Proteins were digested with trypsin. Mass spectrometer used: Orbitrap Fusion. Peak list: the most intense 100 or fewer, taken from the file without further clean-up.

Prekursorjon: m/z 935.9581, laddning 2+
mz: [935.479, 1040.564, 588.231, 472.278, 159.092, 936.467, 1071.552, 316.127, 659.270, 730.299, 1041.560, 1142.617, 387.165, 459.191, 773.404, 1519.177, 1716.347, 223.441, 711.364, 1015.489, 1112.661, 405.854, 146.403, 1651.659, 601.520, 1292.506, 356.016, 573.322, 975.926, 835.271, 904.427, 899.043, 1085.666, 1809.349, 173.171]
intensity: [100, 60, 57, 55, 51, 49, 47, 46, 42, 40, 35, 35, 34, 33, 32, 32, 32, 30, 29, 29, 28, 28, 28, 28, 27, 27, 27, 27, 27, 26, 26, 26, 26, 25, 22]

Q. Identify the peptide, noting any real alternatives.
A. (+42.01)-TEWEAATPAVAETPDIK
Chance of being right: 99%

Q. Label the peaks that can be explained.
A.
472.278	y(4)
573.322	y(5)
773.404	y(7)
1040.564	y(10)
459.191	b(3)
588.231	b(4)
659.270	b(5)
730.299	b(6)
387.165	internal WEA
159.092	W immonium
1041.560	y(10) iso1

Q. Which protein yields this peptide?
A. Small ribosomal subunit protein uS7 (Rps5, P97461), residues 2 to 18.

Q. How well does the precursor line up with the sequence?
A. The computed m/z is 935.9571; the error is therefore +1.1 ppm.

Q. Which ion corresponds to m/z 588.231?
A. The peak at m/z 588.231 is b(4): the first 4 residues (TEWE), charge 1+.

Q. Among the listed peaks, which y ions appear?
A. y4, y5, y7 and y10.